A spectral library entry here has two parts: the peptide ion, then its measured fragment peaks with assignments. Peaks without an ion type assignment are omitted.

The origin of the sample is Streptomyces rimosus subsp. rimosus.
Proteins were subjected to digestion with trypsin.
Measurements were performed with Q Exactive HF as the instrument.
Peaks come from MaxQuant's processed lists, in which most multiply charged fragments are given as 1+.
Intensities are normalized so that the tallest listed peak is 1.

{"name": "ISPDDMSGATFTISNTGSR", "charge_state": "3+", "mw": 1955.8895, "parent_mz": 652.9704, "ms2": [[173.129,0.135,"a2"],[175.119,0.106,"y1"],[201.124,0.132,"b2"],[213.087,0.067,"internal-PD"],[319.173,0.067,"y3"],[328.114,0.186,"internal-PDD"],[415.147,0.044,"internal-SPDD"],[420.222,0.088,"y4"],[459.156,0.050,"internal-PDDM"],[534.265,0.222,"y5"],[546.186,0.058,"internal-PDDMS"],[603.289,0.045,"y6-H2O"],[604.273,0.091,"y6-NH3"],[621.297,1.000,"y6"],[717.360,0.049,"y7-NH3"],[734.381,0.476,"y7"],[835.428,0.488,"y8"],[957.399,0.073,"b10-H2O"],[964.482,0.061,"y9-H2O"],[1065.536,0.053,"y10-H2O"],[1083.547,0.077,"y10"]]}
P(correct): 99%

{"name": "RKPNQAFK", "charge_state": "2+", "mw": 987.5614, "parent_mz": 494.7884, "ms2": [[70.066,0.151,"Imm-P"],[84.082,0.233,"Imm-K-NH3"],[101.108,0.031,"Imm-K"],[120.081,0.128,"Imm-F"],[129.103,0.284,"y1-H2O"],[130.087,0.139,"y1-NH3"],[147.113,0.303,"y1"],[285.204,0.036,"b2"],[294.182,0.201,"y2"],[339.196,0.030,"b6-H2O²⁺"],[339.690,0.073,"b6-NH3²⁺"],[348.202,0.061,"b6²⁺"],[365.219,0.041,"y3"],[624.358,0.073,"b5"],[667.400,0.294,"a6"],[695.401,0.167,"b6"],[704.375,0.034,"y6"],[814.475,0.253,"a7"],[825.435,0.069,"b7-NH3"],[842.459,0.103,"b7"],[988.577,1.000,"precursor"]]}
P(correct): 98%

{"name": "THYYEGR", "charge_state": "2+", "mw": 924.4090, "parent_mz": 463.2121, "ms2": [[110.072,0.635,"Imm-H"],[112.087,0.078,"Imm-R-NH3"],[136.076,0.044,"Imm-Y"],[158.093,0.081,"y1-NH3"],[175.119,0.265,"y1"],[211.119,0.114,"a2"],[221.104,0.069,"b2-H2O"],[232.141,0.272,"y2"],[239.114,0.574,"b2"],[273.134,0.059,"internal-HY-CO"],[301.129,0.062,"internal-HY"],[361.183,0.053,"y3"],[402.178,0.092,"b3"],[524.248,0.307,"y4"],[687.311,1.000,"y5"],[824.370,0.407,"y6"]]}
P(correct): 99%

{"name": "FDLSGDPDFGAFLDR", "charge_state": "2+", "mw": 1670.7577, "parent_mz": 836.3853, "ms2": [[120.081,0.163,"Imm-F"],[173.129,0.024,"internal-LS-CO"],[175.119,0.142,"y1"],[201.124,0.090,"internal-LS"],[213.087,0.034,"internal-DP"],[229.119,0.030,"internal-DL"],[235.108,0.086,"a2"],[260.088,0.042,"internal-SGD"],[263.103,0.280,"b2"],[290.147,0.024,"y2"],[298.140,0.016,"internal-DLS-H2O"],[316.151,0.024,"internal-DLS"],[360.155,0.016,"internal-PDF"],[373.173,0.075,"internal-DLSG"],[376.188,0.057,"b3"],[403.231,0.032,"y3"],[445.209,0.024,"b4-H2O"],[463.220,0.021,"b4"],[550.299,0.049,"y4"],[617.261,0.014,"b6-H2O"],[621.337,0.025,"y5"],[635.272,0.030,"b6"],[678.358,0.122,"y6"],[825.426,0.286,"y7"],[940.447,0.058,"y8"],[1019.498,0.013,"y9-H2O"],[1020.483,0.019,"y9-NH3"],[1037.507,1.000,"y9"],[1152.535,0.051,"y10"],[1209.557,0.141,"y11"],[1296.588,0.193,"y12"],[1409.675,0.018,"y13"]]}
P(correct): 99%